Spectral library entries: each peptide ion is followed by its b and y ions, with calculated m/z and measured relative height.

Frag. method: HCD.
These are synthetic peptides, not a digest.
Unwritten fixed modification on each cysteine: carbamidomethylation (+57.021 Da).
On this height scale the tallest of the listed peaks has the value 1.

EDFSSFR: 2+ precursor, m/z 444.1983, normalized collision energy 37
175.119:0.561 "y1"
245.077:0.113 "b2"
322.187:0.326 "y2"
409.219:0.558 "y3"
496.251:1.000 "y4"
643.320:0.344 "y5"
758.347:0.072 "y6"

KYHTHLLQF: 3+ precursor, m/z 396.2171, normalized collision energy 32
166.086:1.000 "y1"
334.169:0.154 "b5++"
390.711:0.337 "b6++"
429.224:0.027 "b3"
447.253:0.107 "b7++"
530.272:0.034 "b4"
667.331:0.126 "b5"
780.415:0.083 "b6"
893.499:0.043 "b7"

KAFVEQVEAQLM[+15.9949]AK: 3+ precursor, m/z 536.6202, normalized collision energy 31
147.113:0.056 "y1"
200.139:0.068 "b2"
218.150:0.105 "y2"
239.638:0.010 "y4++"
288.163:0.064 "b5++"
303.668:0.037 "y5++"
339.186:0.041 "y6++"
347.208:0.065 "b3"
352.192:0.158 "b6++"
365.185:0.258 "y3"
401.727:0.031 "b7++"
403.707:0.008 "y7++"
446.276:0.359 "b4"
453.242:0.016 "y8++"
466.248:0.027 "b8++"
478.269:0.472 "y4"
501.766:0.014 "b9++"
575.319:0.501 "b5"
606.328:0.308 "y5"
677.365:0.943 "y6"
703.377:1.000 "b6"
802.446:0.425 "b7"
806.408:0.737 "y7"
905.476:0.170 "y8"
931.488:0.161 "b8"
1002.525:0.035 "b9"
1130.584:0.022 "b10"

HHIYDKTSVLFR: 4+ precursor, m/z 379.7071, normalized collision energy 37
138.066:0.104 "b2++"
175.119:0.585 "y1"
218.139:0.021 "y3++"
275.125:1.000 "b2"
284.176:0.011 "y7+++"
322.187:0.839 "y2"
333.653:0.028 "b5++"
388.209:0.245 "b3"
435.271:0.710 "y3"
448.225:0.020 "b7++"
491.741:0.006 "b8++"
534.340:0.084 "y4"
541.275:0.005 "b9++"
551.273:0.034 "b4"
621.372:0.118 "y5"
666.299:0.079 "b5"
722.420:0.101 "y6"
794.394:0.014 "b6"
850.515:0.013 "y7"
965.541:0.006 "y8"

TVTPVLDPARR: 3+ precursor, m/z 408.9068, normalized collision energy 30
175.119:0.186 "y1"
201.123:0.336 "b2"
250.159:0.464 "y4++"
302.171:0.056 "b3"
307.672:0.012 "y5++"
364.214:0.064 "y6++"
413.748:0.114 "y7++"
462.275:0.741 "y8++"
499.310:0.284 "y4"
512.799:1.000 "y9++"
562.333:0.038 "y10++"
614.337:0.030 "y5"
727.421:0.027 "y6"

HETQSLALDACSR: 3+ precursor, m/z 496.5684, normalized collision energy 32
175.119:0.082 "y1"
211.594:0.009 "y3++"
247.113:0.010 "y4++"
248.611:0.018 "b4++"
262.151:0.055 "y2"
267.109:0.157 "b2"
292.127:0.068 "b5++"
304.626:0.008 "y5++"
348.669:0.046 "b6++"
361.169:0.039 "y6++"
368.156:0.059 "b3"
384.188:0.034 "b7++"
422.182:0.150 "y3"
493.219:0.563 "y4"
496.215:0.159 "b4"
583.247:0.515 "b5"
608.246:1.000 "y5"
696.331:0.223 "b6"
721.330:0.499 "y6"
767.368:0.349 "b7"
792.367:0.509 "y7"
880.452:0.007 "b8"
905.451:0.019 "y8"
992.483:0.006 "y9"
995.479:0.007 "b9"

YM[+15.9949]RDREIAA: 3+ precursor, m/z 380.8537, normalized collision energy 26
161.092:0.101 "y2"
311.106:0.003 "b2"
337.677:0.010 "y6++"
369.671:0.023 "b5++"
415.728:0.017 "y7++"
434.193:0.779 "b6++"
489.245:0.082 "y8++"
490.735:1.000 "b7++"
526.253:0.944 "b8++"
582.234:0.016 "b4"
674.347:0.002 "y6"

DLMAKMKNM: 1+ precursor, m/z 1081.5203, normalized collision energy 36
150.058:0.007 "y1"
229.118:0.719 "b2"
264.101:0.060 "y2"
360.159:1.000 "b3"
392.196:0.165 "y3"
431.196:0.486 "b4"
523.237:0.099 "y4"
559.291:0.094 "b5"
651.332:0.195 "y5"
690.331:0.513 "b6"
722.369:0.091 "y6"
818.426:0.082 "b7"
853.409:0.038 "y7"
932.469:0.067 "b8"
966.493:0.019 "y8"

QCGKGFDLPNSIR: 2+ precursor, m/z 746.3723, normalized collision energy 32
175.119:0.549 "y1"
288.203:0.087 "y2"
289.096:0.139 "b2"
474.213:0.068 "b4"
573.817:0.066 "y10++"
586.331:0.669 "y5"
602.328:0.150 "y11++"
699.415:0.904 "y6"
814.442:0.276 "y7"
961.510:0.257 "y8"
1018.532:1.000 "y9"
1146.627:0.074 "y10"
1203.648:0.339 "y11"

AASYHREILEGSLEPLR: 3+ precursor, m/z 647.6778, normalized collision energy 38
143.081:0.339 "b2"
175.119:0.577 "y1"
193.132:0.045 "y3++"
230.114:0.143 "b3"
288.203:0.053 "y2"
343.672:0.056 "b6++"
385.256:0.984 "y3"
408.193:0.412 "b7++"
450.743:0.307 "y8++"
464.735:0.214 "b8++"
514.298:0.220 "y4"
521.277:0.046 "b9++"
585.799:0.058 "b10++"
614.309:0.044 "b11++"
627.382:0.186 "y5"
657.826:0.032 "b12++"
686.337:0.050 "b6"
706.399:0.155 "y12++"
714.414:0.210 "y6"
771.436:0.883 "y7"
774.928:0.333 "y13++"
815.379:0.222 "b7"
856.460:0.222 "y14++"
899.976:0.453 "y15++"
900.479:1.000 "y8"
928.464:0.116 "b8"
935.495:0.106 "y16++"
1013.563:0.309 "y9"
1041.548:0.058 "b9"
1126.647:0.077 "y10"
1170.590:0.052 "b10"
1255.689:0.083 "y11"

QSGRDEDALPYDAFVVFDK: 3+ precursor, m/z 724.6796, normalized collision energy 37
147.113:0.150 "y1"
262.140:0.258 "y2"
394.662:0.094 "b7++"
409.208:0.402 "y3"
430.181:0.029 "b8++"
508.277:0.344 "y4"
544.247:0.028 "b5"
600.800:0.086 "y10++"
607.345:0.143 "y5"
673.290:0.065 "b6"
754.413:0.140 "y6"
788.317:1.000 "b7"
825.451:0.120 "y7"
859.354:0.928 "b8"
940.477:0.316 "y8"
972.438:0.499 "b9"
1103.541:0.226 "y9"
1200.594:0.261 "y10"